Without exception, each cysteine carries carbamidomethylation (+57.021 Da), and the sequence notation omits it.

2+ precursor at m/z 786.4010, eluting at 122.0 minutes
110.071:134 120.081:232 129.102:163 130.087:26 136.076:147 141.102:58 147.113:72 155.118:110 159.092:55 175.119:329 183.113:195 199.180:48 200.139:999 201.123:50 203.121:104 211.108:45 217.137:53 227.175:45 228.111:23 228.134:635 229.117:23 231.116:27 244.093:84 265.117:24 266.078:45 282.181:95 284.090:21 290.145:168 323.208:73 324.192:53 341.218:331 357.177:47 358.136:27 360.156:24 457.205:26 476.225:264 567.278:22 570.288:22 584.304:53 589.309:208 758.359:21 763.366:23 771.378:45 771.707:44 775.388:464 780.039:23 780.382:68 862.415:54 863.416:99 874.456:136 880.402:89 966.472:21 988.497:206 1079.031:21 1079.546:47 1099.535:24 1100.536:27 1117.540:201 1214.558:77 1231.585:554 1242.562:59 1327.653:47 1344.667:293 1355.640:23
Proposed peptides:
1. NLLNENVWLWDR - firm
Modified residues: none; Monoisotopic mass: 1570.7892 Da; Precursor mass error: -1.1 ppm; Explained intensity: 73%; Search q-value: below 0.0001; Organism: Nematostella vectensis; Order not shown by the fragments: N1-L2
What each peak is:
  159.092 immonium W
  175.119 y_1
  199.180 LL-CO internal
  200.139 a_2
  211.108 b_2-NH3
  227.175 LL internal
  228.134 b_2
  244.093 NE internal
  290.145 y_2
  323.208 b_3-H2O
  324.192 b_3-NH3
  341.218 b_3
  357.177 LNE internal
  358.136 NEN internal
  457.205 NENV internal
  476.225 y_3
  567.278 b_5-NH3
  584.304 b_5
  589.309 y_4
  758.359 y_5-NH3
  775.388 y_5
  780.382 b_7-NH3
  874.456 y_6
  966.472 b_8-NH3
  988.497 y_7
  1079.546 b_9-NH3
  1099.535 y_8-H2O
  1100.536 y_8-H2O isotope
  1117.540 y_8
  1214.558 y_9-NH3
  1231.585 y_9
  1327.653 y_10-NH3
  1344.667 y_10

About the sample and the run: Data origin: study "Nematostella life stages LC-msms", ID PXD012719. The sample derives from Nematostella vectensis. enzyme=trypsin. The instrument in this experiment was Q Exactive; ions were fragmented by HCD.